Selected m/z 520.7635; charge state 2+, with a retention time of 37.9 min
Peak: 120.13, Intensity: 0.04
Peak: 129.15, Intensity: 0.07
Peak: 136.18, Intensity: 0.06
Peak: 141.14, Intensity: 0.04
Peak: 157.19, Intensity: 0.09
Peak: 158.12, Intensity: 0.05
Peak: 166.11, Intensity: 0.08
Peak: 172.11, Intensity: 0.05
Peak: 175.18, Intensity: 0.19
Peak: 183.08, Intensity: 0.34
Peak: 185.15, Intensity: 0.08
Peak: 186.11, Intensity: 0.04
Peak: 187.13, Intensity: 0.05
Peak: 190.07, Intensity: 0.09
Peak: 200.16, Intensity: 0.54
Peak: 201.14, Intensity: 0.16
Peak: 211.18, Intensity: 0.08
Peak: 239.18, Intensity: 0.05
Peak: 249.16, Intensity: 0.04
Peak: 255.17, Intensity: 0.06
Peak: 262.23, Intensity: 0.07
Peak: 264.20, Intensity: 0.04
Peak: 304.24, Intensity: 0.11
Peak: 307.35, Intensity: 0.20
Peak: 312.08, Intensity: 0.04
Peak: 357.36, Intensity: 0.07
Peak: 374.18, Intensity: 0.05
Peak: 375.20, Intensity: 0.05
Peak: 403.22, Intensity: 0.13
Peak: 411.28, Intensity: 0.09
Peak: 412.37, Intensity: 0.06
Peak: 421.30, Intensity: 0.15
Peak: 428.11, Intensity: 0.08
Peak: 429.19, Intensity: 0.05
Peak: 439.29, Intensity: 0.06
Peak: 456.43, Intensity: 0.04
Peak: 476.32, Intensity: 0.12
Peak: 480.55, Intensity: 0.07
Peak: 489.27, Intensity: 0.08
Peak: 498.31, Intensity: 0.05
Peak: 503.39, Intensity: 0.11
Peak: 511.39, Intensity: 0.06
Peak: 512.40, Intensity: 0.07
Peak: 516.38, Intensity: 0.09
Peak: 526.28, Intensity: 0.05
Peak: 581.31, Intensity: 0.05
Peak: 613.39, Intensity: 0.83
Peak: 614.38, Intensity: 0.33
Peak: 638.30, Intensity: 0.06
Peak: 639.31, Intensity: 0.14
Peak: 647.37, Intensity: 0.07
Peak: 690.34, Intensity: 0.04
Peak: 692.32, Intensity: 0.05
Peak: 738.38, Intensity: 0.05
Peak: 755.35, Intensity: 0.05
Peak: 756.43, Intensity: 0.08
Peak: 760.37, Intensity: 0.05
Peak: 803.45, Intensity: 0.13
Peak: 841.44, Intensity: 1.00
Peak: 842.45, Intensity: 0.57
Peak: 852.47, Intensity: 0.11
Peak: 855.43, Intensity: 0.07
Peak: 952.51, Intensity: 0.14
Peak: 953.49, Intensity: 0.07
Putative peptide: AQC[Nethylmaleimide]PIVER
Confidence: 99%
Runners-up: none
Mods: N-ethylmaleimide on C3 | Mass error: +0.4 ppm | Matched intensity: 65% | Measured neutral mass: 1039.512 Da
Explained peaks:
157.19,y1-H2O+
172.11,a2+
175.18,y1+
183.08,b2-NH3+
200.16,b2+
304.24,y2+
307.35,y5++
403.22,y3+
411.28,b3-NH3+
421.30,y6++
428.11,b3+
476.32,y7-H2O++
498.31,y4-H2O+
516.38,y4+
613.39,y5+
614.38,y5+ isotope
638.30,b5+
841.44,y6+
842.45,y6+ isotope
952.51,y7-NH3+
953.49,y7-NH3+ isotope

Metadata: Species listed for the study: Homo sapiens and Mus musculus. Sample details: extract: in-gel tryptic digest. Peptides were generated by digestion with trypsin. The fragmentation method was HCD, and the measurements were made on Orbitrap Fusion Lumos. Fragments were measured at unit resolution, so match them within 0.5 m/z.